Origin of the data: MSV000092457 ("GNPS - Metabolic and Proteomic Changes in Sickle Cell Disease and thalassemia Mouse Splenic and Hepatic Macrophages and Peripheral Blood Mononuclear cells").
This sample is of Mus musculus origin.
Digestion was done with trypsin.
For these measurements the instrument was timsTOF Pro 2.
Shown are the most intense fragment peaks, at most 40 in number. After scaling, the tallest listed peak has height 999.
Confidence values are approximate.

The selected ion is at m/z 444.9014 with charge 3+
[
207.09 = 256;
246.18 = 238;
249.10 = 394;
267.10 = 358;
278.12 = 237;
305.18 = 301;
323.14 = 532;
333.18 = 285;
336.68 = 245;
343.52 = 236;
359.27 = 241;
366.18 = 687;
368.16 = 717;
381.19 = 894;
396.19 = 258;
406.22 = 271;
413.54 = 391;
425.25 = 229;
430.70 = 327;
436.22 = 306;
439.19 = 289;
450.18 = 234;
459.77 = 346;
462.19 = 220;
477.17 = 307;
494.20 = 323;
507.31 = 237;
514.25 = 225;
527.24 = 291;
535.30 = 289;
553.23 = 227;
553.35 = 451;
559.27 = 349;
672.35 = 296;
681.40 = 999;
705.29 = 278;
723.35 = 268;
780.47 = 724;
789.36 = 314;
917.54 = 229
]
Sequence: NATEHVQGHLVK
Probability correct: 0.99
Also possible: none
Molecular formula: C57H93N19O18; Calculated monoisotopic mass: 1331.6946 Da; Error: -9.2 ppm; Matched intensity: 32%; Protein match: Beta-adrenergic receptor kinase 1 (Grk2, Q99MK8); Species: Mus musculus; Order not fixed by the main ion series: N1-E4, G8-H9, V11-K12
Matched peaks: y2 at 246.18; y3 at 359.27; y5 at 553.35; y6 at 681.40; y7 at 780.47; y8 at 917.54; b5 at 553.23; internal EHV at 366.18; internal TEH at 368.16